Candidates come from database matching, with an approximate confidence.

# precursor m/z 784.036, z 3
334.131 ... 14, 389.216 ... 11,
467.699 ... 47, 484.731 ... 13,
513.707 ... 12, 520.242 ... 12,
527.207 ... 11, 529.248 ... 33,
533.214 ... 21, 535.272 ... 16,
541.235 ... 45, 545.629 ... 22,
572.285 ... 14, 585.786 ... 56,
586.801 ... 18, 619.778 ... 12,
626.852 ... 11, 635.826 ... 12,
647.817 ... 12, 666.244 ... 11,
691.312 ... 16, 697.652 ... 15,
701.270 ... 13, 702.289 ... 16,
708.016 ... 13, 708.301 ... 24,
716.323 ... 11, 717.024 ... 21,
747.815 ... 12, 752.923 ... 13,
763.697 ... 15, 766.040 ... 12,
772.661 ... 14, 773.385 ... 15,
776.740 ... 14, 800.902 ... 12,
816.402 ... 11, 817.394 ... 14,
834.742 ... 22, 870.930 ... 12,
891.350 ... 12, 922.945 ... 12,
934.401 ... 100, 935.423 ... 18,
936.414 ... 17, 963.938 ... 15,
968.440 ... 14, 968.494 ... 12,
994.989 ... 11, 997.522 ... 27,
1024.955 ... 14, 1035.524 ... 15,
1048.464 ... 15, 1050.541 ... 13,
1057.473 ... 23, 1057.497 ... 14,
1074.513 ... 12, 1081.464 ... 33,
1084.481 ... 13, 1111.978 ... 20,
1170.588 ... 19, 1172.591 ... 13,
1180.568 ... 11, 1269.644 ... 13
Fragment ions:
467.70	y8^2
533.21	b6
541.24	y9^2
701.27	b7-H2O
708.30	y6
816.40	y14^2
934.40	y8
1057.50	b10
1074.51	y19^2
1081.46	y9
1170.59	b11
1269.64	b12
Hits:
* TTSGGEWPQILVFPEGTC(+57.02)TNR (very likely)
Modifications: carbamidomethylation on C18 | Molecular formula: C102H156N28O34S | Monoisotopic mass: 2349.1059 Da | Intensity explained: 30% | Bond coverage: 8 of 20 | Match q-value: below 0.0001 | Taxon: Homo sapiens | Precursor neutral mass: 2349.086 Da | Residues the ladder does not order: S3-E6, P8-I10, P14-E15, G16-R21

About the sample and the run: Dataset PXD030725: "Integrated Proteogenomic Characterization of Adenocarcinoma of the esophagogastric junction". The biological source of the sample is Homo sapiens. Recorded for this sample: material: esophagogastric junction tissue. Protease: trypsin. The spectra were recorded on autoflex.